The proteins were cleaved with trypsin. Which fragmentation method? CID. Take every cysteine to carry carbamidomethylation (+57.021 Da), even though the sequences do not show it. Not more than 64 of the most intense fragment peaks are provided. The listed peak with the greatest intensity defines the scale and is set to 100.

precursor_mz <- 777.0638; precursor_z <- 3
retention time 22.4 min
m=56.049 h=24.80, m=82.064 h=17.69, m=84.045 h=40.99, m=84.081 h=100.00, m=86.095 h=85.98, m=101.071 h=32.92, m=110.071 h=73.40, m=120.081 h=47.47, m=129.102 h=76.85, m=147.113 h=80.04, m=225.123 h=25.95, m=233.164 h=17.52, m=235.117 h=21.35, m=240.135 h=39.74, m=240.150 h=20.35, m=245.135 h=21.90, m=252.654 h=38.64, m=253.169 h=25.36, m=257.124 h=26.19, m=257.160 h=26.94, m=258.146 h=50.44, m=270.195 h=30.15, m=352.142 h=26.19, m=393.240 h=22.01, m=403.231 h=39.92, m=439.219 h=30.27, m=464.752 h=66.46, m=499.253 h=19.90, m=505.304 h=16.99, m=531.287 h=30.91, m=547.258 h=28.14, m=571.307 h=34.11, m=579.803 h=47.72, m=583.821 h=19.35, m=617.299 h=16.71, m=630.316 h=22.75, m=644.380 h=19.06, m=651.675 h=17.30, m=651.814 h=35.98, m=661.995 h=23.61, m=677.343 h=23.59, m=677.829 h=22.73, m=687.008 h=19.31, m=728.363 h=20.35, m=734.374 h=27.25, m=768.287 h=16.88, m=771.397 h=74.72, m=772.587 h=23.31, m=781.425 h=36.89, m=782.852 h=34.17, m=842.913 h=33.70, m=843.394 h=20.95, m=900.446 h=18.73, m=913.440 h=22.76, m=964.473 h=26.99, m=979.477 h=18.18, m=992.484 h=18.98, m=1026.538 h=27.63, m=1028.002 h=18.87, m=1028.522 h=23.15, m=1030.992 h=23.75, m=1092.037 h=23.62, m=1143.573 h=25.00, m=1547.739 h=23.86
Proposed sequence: IRPHIFFDDQMFHIQGAQK selected as M+1 (probable)
Modifications: none; Theoretical neutral mass: 2327.1633 Da; Intensity explained: 52%; Bond coverage: 10 of 18
Peak annotations:
y1: 147.113
y4: 403.231
y5: 531.287
y6: 644.380
y7: 781.425
y8 2+: 464.752
y11 2+: 651.814
y13 2+: 782.852
b2: 270.195
b4 2+: 252.654
b8: 1026.538
b12: 1547.739
b13 2+: 842.913
y1-H2O: 129.102
y2-H2O: 257.160
y2-NH3: 258.146
b2-NH3: 253.169
internal QGA: 257.124
imm(Q-NH3): 84.045
imm(K-NH3): 84.081
imm(L/I): 86.095
imm(Q): 101.071
imm(H): 110.071
imm(F): 120.081